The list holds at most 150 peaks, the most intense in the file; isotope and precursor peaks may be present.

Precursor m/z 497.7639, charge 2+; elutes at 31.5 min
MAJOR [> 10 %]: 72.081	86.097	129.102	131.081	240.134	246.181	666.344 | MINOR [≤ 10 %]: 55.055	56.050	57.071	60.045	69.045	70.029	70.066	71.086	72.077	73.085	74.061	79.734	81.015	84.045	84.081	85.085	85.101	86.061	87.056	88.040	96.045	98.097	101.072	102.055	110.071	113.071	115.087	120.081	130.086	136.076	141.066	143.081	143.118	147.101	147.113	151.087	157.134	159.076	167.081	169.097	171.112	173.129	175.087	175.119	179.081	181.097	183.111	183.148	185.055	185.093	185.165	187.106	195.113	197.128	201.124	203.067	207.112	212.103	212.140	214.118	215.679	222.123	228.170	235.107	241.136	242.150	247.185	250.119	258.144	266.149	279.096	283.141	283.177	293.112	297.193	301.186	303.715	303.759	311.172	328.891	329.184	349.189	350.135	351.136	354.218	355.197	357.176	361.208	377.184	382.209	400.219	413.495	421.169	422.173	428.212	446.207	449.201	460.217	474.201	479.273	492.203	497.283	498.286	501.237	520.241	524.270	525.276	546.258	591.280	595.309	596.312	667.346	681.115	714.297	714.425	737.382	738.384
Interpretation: GTVAAAYDVK, probability 99%
PTMs: none | Molecular formula: C44H71N11O15 | Error: +0.1 ppm | Explained intensity: 71% | Observed mass: 993.513 Da
Peak labels:
m/z 72.08: imm(V)
m/z 73.09: imm(V) isotope
m/z 74.06: imm(T)
m/z 84.08: imm(K-NH3)
m/z 85.09: imm(K-NH3) isotope
m/z 88.04: imm(D)
m/z 115.09: internal-AA-CO
m/z 129.10: y1-H2O+
m/z 130.09: y1-NH3+
m/z 131.08: a2+
m/z 136.08: imm(Y)
m/z 141.07: b2-H2O+
m/z 143.08: internal-AA
m/z 143.12: internal-VA-CO
m/z 147.11: y1+
m/z 159.08: b2+
m/z 171.11: internal-VA
m/z 173.13: internal-TV-CO
m/z 183.11: internal-TV-H2O
m/z 201.12: internal-TV
m/z 207.11: internal-AY-CO
m/z 214.12: internal-AAA
m/z 228.17: y2-H2O+
m/z 235.11: internal-AY
m/z 240.13: b3-H2O+
m/z 241.14: b3-H2O+ isotope
m/z 242.15: internal-VAA
m/z 246.18: y2+
m/z 247.19: y2+ isotope
m/z 258.14: b3+
m/z 279.10: internal-YD
m/z 301.19: a4+
m/z 311.17: b4-H2O+
m/z 329.18: b4+
m/z 350.14: internal-AYD
m/z 351.14: internal-AYD isotope
m/z 361.21: y3+
m/z 377.18: internal-AAAY
m/z 382.21: b5-H2O+
m/z 400.22: b5+
m/z 421.17: internal-AAYD
m/z 422.17: internal-AAYD isotope
m/z 449.20: internal-AYDV
m/z 524.27: y4+
m/z 525.28: y4+ isotope
m/z 595.31: y5+
m/z 596.31: y5+ isotope
m/z 666.34: y6+
m/z 667.35: y6+ isotope
m/z 737.38: y7+
m/z 738.38: y7+ isotope

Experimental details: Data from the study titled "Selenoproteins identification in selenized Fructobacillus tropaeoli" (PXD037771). The sample was obtained from Fructobacillus tropaeoli. Conditions of this sample: strain: CRL 2034; material: cell-free extract; medium: MRSf; time: 24 h growth; extract: size-exclusion chromatography selenium peak fraction, trypsin digest. Protein cleavage by trypsin. The peptide ions were fragmented by HCD; the mass spectrometer was Q Exactive HF.